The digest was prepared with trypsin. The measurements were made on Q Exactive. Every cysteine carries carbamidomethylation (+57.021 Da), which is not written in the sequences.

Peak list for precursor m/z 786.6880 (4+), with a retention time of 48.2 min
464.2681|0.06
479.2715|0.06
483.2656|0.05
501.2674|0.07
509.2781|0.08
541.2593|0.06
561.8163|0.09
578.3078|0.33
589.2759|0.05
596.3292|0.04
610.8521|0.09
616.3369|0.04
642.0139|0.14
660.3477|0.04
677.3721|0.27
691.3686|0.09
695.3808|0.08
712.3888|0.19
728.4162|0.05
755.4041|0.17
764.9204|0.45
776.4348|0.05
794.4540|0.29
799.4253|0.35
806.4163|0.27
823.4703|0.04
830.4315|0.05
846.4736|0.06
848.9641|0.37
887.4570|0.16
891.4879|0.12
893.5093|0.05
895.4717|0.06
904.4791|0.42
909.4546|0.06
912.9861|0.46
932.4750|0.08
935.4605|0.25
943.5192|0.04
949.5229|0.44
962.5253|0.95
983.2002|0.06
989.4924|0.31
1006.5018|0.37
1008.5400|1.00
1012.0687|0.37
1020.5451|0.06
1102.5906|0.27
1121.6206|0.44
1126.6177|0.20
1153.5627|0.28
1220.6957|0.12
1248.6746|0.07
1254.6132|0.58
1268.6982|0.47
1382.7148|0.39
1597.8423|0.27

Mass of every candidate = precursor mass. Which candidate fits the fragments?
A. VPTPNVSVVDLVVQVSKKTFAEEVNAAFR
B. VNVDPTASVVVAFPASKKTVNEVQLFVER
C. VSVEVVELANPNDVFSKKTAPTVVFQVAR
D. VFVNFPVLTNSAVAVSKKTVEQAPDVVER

A; VPTPNVSVVDLVVQVSKKTFAEEVNAAFR.

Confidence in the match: very high, 99%
Explained peaks: y4 at 464.2681 | y5 at 578.3078 | y6 at 677.3721 | y7 at 806.4163 | y8 at 935.4605 | y9 at 1006.5018 | y10 at 1153.5627 | y11 at 1254.6132 | y12 at 1382.7148 | y14 at 1597.8423 | y14 2+ at 799.4253 | y15 2+ at 848.9641 | y16 2+ at 912.9861 | y17 2+ at 962.5253 | y17 3+ at 642.0139 | y18 2+ at 1012.0687 | y23 2+ at 1268.6982 | y26 3+ at 949.5229 | y27 3+ at 983.2002 | b5 at 509.2781 | b7 at 695.3808 | b8 at 794.4540 | b9 at 893.5093 | b10 at 1008.5400 | b11 at 1121.6206 | b12 at 1220.6957 | y6-NH3 at 660.3477 | y9-NH3 at 989.4924 | y16-NH3 2+ at 904.4791 | b8-H2O at 776.4348